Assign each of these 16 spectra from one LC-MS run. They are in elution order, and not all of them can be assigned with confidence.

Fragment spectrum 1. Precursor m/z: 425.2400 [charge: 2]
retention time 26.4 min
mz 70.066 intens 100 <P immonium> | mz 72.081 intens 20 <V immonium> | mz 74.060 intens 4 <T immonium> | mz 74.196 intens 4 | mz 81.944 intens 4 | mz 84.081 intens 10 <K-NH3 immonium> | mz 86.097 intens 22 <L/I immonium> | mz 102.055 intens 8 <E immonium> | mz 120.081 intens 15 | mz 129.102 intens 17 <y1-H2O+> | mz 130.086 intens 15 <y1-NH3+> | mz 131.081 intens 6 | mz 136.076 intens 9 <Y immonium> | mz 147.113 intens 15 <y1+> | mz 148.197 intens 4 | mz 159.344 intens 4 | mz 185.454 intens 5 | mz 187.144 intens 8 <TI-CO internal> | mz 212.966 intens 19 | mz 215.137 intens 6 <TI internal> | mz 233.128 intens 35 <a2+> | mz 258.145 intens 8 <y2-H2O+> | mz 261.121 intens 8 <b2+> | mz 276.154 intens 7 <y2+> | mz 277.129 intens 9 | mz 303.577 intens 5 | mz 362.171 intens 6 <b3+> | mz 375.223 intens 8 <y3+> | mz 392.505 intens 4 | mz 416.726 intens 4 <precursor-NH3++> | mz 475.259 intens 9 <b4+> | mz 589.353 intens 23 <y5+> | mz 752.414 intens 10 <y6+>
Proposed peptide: PYTIVEK
Match confidence: 0.99
Also possible: -
Theoretical neutral mass: 848.4644 Da | Neutral mass: 848.465 Da

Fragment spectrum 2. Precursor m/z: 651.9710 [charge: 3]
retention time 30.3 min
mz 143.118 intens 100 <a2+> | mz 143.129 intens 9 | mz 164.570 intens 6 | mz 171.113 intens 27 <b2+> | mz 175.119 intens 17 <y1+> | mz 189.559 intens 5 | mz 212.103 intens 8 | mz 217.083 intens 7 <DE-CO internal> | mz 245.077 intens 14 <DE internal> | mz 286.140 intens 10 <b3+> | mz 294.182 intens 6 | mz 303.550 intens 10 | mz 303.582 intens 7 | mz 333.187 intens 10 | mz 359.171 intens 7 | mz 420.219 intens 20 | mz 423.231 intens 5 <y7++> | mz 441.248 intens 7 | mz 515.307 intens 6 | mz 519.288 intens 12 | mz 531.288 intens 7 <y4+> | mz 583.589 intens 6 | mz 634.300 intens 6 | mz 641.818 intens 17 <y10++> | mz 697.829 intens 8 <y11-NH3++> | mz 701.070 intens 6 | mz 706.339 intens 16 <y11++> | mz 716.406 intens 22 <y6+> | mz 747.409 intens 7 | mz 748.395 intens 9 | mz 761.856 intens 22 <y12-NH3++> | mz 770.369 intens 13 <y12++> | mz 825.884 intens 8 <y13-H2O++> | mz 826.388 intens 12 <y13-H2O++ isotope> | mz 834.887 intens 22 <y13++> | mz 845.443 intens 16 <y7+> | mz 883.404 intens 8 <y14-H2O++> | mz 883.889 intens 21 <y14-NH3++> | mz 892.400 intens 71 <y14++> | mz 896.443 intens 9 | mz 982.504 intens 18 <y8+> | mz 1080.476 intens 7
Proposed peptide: GIDEQENWHEGKENIR
Match confidence: 0.99
Also possible: -
Theoretical neutral mass: 1952.8977 Da | Neutral mass: 1952.891 Da | Peptide ends: one end was not made by the enzyme

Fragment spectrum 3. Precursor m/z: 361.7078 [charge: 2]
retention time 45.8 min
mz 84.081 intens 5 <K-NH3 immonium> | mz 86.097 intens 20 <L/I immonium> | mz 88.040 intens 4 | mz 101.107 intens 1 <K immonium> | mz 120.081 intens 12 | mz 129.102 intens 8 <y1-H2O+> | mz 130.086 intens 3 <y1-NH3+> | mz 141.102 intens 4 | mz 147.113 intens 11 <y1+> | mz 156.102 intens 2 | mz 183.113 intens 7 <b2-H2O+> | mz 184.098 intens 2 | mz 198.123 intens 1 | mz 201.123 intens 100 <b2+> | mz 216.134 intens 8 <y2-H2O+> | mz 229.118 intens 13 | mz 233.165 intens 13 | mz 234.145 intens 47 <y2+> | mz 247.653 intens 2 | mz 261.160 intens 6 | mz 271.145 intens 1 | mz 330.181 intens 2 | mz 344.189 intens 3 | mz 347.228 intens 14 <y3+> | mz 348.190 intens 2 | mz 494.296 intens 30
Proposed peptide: SLSSISK selected as M+1
Match confidence: 0.95
Also possible: -
Theoretical neutral mass: 720.4018 Da | Neutral mass: 721.401 Da (M+1 peak)

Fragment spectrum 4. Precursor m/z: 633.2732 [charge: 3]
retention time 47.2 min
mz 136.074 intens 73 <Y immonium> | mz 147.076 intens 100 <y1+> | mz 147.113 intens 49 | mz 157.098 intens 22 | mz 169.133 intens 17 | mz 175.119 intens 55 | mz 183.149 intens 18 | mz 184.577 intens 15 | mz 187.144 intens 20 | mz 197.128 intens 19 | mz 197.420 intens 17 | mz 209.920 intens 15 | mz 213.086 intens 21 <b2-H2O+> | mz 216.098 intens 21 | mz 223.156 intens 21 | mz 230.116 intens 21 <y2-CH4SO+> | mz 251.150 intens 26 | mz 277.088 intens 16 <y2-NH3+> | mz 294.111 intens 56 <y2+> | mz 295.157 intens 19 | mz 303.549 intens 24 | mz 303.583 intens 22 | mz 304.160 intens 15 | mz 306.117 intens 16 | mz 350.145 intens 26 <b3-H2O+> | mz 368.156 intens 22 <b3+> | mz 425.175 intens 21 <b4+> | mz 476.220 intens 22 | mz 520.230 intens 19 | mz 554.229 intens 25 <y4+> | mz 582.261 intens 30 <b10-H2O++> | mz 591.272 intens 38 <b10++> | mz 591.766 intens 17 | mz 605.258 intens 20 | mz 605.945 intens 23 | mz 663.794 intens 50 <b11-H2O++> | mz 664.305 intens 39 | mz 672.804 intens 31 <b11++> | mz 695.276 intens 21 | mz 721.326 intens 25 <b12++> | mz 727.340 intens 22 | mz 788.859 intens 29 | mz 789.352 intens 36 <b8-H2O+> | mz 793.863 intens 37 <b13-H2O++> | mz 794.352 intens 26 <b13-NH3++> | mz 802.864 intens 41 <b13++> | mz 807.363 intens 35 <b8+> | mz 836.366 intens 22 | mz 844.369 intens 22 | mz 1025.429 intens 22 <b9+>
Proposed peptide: ETHGPLGDW(diox)RYPYM(ox)Q
Match confidence: 0.90
Also possible: -
Theoretical neutral mass: 1896.8101 Da | Neutral mass: 1896.798 Da

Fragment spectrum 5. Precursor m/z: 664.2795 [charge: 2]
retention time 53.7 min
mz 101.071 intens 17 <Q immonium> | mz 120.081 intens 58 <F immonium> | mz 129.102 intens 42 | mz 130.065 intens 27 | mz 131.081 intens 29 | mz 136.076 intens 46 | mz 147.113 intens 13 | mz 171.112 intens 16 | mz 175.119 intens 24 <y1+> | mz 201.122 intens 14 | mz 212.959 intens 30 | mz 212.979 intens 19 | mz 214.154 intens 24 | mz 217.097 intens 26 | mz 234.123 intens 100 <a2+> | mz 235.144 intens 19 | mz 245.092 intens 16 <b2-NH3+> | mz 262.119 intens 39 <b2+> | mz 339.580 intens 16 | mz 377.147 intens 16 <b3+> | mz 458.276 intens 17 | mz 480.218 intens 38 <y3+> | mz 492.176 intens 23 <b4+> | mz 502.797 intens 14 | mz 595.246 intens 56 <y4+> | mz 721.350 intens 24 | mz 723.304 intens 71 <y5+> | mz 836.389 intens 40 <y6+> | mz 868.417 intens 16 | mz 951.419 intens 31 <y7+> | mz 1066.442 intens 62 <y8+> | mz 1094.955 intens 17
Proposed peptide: NFDDIQDSW(diox)R
Match confidence: 0.90
Also possible: -
Theoretical neutral mass: 1326.5477 Da | Neutral mass: 1326.544 Da

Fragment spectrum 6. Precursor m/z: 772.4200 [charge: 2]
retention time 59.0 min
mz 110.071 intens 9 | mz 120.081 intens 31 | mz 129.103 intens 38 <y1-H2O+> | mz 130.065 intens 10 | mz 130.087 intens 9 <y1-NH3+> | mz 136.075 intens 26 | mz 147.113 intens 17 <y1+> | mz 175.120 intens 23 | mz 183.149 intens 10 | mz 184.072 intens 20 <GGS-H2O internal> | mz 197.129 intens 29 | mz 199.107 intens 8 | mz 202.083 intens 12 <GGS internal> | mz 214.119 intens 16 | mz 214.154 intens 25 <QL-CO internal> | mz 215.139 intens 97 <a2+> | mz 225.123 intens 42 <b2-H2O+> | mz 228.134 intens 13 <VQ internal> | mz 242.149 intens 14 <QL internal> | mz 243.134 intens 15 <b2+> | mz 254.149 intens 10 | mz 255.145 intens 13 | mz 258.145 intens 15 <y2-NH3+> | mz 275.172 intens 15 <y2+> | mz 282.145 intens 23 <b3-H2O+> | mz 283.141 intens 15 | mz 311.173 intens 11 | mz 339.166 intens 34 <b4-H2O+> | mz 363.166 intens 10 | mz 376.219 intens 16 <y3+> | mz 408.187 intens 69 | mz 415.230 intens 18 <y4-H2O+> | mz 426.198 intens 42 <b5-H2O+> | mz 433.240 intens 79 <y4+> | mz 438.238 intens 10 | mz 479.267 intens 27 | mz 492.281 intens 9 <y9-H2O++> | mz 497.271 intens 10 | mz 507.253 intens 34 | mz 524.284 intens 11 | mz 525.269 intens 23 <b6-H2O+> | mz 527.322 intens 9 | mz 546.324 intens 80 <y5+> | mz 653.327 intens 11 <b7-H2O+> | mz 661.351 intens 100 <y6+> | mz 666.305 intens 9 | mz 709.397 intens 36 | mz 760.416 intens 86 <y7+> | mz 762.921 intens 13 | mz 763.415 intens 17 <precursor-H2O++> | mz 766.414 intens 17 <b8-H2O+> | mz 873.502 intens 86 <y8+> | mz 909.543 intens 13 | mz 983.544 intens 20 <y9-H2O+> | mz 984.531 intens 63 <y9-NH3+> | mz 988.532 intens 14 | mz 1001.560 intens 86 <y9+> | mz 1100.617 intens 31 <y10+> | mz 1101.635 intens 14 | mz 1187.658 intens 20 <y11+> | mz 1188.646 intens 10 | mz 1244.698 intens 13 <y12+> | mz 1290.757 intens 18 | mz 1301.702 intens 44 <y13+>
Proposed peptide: Q(deam)LGGSVQLVDIGTQK
Match confidence: 0.95
Also possible: -
Theoretical neutral mass: 1542.8253 Da | Neutral mass: 1542.825 Da

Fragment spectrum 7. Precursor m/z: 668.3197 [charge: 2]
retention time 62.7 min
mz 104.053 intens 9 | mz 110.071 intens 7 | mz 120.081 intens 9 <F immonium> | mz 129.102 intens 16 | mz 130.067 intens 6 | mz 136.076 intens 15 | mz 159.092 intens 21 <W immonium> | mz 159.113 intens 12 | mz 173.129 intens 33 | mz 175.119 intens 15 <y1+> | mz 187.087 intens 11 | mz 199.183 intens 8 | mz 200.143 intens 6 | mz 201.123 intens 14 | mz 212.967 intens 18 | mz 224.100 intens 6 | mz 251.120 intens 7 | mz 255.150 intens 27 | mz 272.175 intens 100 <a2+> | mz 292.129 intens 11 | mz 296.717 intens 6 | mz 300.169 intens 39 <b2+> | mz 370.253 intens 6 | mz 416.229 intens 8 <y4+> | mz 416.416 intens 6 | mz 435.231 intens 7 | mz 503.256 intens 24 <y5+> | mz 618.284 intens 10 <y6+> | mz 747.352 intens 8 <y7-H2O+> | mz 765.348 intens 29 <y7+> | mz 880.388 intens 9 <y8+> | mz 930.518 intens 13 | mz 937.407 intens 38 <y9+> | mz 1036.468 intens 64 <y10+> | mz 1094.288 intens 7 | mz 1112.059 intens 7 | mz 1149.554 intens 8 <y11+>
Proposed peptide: WIVGDFDSPSGR
Match confidence: 0.99
Also possible: -
Theoretical neutral mass: 1334.6255 Da | Neutral mass: 1334.625 Da | Peptide ends: one end was not made by the enzyme

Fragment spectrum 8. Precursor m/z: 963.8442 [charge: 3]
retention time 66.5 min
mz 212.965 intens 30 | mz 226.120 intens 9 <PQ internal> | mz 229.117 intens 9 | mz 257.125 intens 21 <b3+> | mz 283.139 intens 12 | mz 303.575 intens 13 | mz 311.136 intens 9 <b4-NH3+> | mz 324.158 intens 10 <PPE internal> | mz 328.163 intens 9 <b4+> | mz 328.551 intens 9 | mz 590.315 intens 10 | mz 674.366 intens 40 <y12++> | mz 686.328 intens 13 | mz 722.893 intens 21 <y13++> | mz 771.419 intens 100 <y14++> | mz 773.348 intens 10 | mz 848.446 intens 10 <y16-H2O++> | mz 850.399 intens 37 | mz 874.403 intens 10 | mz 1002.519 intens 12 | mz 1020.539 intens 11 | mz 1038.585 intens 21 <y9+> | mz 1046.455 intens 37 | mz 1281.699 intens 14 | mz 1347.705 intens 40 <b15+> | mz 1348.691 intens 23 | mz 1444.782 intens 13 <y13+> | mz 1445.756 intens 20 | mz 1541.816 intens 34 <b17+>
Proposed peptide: GQAAPPEPSVGLAATPPPPDSPQEPLVLR selected as M+1
Match confidence: 0.60
Also possible: other, 0.40
Neutral mass: 2888.511 Da (M+1 peak)

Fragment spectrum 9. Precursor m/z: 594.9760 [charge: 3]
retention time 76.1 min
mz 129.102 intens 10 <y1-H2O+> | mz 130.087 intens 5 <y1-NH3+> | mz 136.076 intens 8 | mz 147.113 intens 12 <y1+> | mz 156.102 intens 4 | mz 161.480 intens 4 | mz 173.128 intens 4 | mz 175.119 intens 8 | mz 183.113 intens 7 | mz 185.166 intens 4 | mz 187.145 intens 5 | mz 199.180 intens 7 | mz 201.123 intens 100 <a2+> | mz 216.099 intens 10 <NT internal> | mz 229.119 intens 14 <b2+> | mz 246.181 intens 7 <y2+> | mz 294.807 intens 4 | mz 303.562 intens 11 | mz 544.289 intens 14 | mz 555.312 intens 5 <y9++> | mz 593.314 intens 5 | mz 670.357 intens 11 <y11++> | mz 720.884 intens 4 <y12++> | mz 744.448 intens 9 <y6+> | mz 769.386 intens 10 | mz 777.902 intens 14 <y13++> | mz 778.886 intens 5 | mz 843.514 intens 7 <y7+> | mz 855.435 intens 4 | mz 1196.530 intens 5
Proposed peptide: DINTTEEHVLE(me)EIVK
Match confidence: 0.45
Also possible: DINTTEEHVLEE(me)IVK, 0.45; other, 0.10
The doubt is over which residue is modified.
Neutral mass: 1781.906 Da

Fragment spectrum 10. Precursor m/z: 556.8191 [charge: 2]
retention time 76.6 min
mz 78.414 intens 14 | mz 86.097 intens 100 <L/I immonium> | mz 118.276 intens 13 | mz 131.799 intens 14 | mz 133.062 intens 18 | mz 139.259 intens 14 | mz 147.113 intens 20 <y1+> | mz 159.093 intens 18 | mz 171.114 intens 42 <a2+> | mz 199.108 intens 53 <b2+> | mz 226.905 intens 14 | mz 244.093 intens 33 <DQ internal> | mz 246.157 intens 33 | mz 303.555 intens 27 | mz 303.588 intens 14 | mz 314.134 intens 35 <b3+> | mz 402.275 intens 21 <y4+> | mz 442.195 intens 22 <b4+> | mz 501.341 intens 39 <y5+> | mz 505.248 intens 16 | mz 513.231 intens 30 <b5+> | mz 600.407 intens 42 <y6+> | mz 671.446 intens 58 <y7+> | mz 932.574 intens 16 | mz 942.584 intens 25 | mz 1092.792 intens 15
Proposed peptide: (fo)-GIDQAVVAALK
Match confidence: 0.90
Also possible: -
Theoretical neutral mass: 1111.6237 Da | Neutral mass: 1111.624 Da

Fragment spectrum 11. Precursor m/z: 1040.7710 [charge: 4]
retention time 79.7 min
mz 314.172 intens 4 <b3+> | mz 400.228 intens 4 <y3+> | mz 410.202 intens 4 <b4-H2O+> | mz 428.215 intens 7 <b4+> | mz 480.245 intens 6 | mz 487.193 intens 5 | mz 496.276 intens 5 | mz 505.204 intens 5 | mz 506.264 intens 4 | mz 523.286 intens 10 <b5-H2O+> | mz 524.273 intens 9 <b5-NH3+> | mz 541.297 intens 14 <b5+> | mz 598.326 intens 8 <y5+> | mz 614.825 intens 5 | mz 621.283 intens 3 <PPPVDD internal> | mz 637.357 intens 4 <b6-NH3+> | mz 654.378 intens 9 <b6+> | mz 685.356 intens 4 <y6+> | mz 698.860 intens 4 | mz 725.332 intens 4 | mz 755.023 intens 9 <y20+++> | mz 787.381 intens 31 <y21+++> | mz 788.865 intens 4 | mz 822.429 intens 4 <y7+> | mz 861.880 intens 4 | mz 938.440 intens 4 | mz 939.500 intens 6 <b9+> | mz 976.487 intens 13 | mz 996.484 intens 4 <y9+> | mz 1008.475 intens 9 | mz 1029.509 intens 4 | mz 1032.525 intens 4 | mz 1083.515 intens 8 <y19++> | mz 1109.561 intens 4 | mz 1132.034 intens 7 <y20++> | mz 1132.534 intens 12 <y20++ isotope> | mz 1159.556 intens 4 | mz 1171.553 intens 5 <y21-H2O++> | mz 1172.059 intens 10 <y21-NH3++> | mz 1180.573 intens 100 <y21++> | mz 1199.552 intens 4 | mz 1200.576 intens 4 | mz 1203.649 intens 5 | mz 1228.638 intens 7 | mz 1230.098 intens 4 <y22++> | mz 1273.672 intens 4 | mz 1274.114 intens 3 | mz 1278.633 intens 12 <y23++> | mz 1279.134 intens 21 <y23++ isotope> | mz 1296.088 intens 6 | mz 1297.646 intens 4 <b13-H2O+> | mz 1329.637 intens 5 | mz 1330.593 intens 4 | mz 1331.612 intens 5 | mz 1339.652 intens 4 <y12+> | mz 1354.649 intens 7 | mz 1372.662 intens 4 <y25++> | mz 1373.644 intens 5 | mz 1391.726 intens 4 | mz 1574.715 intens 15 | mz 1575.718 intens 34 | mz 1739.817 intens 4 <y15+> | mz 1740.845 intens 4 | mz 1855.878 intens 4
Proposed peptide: EALNIIGDISTSTVSTPVPPPVDDTWIQNTSSHSPTPQR selected as M+2
Match confidence: 0.90
Also possible: -
Theoretical neutral mass: 4157.0553 Da | Neutral mass: 4159.055 Da (M+2 peak)

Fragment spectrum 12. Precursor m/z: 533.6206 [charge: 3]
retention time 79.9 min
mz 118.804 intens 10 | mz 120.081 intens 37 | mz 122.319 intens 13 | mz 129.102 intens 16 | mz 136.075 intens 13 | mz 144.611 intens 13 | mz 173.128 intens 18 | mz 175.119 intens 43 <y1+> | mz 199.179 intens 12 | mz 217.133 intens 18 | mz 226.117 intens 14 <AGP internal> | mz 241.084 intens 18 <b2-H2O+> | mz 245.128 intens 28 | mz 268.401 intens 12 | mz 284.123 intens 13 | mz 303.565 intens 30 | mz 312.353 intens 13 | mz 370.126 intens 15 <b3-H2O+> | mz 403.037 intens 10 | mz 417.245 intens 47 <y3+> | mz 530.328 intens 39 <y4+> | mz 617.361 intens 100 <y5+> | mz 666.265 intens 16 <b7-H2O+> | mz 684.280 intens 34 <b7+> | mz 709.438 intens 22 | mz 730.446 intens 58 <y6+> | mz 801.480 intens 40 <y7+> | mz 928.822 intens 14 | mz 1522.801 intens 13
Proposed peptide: EEEAGPALALSLIER selected as M+1
Match confidence: 0.99
Also possible: -
Theoretical neutral mass: 1596.8359 Da | Neutral mass: 1597.840 Da (M+1 peak)

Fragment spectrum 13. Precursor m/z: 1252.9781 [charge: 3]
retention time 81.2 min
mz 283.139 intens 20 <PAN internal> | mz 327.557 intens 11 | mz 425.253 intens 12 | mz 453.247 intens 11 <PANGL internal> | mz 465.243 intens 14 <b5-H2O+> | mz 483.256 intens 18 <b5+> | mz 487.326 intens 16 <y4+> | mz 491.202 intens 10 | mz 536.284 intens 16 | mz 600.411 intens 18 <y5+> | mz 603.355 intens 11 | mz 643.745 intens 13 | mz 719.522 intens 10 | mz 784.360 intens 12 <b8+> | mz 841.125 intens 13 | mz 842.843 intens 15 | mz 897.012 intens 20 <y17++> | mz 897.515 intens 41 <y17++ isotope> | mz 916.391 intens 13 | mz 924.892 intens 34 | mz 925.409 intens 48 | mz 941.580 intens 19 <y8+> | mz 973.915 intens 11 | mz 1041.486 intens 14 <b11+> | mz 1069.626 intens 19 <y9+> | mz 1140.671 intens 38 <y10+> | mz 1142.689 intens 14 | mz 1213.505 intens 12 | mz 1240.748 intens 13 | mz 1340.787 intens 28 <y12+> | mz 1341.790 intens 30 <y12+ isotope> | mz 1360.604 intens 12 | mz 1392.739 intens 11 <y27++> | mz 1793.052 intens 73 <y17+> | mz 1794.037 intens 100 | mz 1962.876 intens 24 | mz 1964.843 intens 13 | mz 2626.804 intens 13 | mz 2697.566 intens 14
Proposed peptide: APISNPGM(ox)GEAGNFGGNNFIPANGLTVAQNQVLNLIK selected as M+3
Match confidence: 0.55
Also possible: APISNP(ox)GMGEAGNFGGNNFIPANGLTVAQNQVLNLIK selected as M+3, 0.25; other, 0.20
The doubt is over which residue is modified.
Neutral mass: 3755.912 Da (M+3 peak)

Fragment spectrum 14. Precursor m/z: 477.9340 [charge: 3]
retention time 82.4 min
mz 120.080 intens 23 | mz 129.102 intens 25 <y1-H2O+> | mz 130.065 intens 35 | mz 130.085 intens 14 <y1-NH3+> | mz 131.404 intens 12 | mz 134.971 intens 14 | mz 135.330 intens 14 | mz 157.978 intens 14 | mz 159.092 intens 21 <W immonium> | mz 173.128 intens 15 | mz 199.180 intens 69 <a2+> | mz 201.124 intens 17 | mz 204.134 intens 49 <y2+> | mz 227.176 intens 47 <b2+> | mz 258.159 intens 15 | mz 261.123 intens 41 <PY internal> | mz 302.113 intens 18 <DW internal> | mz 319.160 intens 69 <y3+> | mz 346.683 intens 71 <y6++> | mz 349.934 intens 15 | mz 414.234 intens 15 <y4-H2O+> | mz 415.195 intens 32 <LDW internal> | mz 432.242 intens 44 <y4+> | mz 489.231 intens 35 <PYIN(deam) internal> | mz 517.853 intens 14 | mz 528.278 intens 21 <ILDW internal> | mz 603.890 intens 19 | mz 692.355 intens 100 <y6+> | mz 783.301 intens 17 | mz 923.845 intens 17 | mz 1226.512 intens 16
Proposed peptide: LILDWVPYIN(deam)GK
Match confidence: 0.90
Also possible: -
Theoretical neutral mass: 1430.7810 Da | Neutral mass: 1430.780 Da

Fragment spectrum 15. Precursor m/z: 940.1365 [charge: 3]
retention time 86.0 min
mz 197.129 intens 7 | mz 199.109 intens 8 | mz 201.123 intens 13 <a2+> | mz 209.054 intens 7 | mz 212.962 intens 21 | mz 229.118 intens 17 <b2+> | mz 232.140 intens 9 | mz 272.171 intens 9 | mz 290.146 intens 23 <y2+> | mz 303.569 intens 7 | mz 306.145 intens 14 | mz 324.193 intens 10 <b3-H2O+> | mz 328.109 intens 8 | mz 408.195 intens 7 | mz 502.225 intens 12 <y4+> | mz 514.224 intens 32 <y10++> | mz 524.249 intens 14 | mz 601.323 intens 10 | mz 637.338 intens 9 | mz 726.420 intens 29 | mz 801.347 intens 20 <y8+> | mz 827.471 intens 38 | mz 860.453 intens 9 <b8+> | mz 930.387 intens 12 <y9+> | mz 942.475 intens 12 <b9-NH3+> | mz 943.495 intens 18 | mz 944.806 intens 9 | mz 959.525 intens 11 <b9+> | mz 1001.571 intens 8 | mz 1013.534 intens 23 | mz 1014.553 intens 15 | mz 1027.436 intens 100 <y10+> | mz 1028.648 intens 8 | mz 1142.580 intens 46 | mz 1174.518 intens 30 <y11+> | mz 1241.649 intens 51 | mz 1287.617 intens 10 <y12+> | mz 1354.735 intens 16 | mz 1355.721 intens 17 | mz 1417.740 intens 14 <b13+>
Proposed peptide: EVLSGFQVVLEDTLLFPEGGGQPDDR selected as M+1
Match confidence: 0.90
Also possible: -
Theoretical neutral mass: 2816.3869 Da | Neutral mass: 2817.388 Da (M+1 peak)

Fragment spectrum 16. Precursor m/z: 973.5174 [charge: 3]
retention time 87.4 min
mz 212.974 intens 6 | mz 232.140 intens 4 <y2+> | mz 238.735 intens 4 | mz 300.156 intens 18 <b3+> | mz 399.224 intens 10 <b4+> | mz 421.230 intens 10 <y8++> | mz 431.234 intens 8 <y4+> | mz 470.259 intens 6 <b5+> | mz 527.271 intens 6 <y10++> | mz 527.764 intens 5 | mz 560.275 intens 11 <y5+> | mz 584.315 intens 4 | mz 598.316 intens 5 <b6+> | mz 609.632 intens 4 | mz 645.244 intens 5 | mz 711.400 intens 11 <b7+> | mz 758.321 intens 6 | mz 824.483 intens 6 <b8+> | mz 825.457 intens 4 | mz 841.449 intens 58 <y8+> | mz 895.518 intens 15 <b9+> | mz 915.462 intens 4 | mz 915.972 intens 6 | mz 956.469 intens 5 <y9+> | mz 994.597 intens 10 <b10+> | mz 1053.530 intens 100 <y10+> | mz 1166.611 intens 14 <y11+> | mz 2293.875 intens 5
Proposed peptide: DALVAQLLAVLSNDEAQLPDPAIEAQGR selected as M+1
Match confidence: 0.95
Also possible: -
Theoretical neutral mass: 2916.5193 Da | Neutral mass: 2917.530 Da (M+1 peak)

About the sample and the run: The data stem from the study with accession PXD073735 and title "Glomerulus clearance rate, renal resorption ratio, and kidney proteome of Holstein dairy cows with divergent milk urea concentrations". Organism: Bos taurus. Sample details: strain: German Holstein; material: kidney cortex and medulla; medium: total mixed ration, 15% crude protein. Digestion was done with trypsin. Acquisition instrument: Q Exactive HF.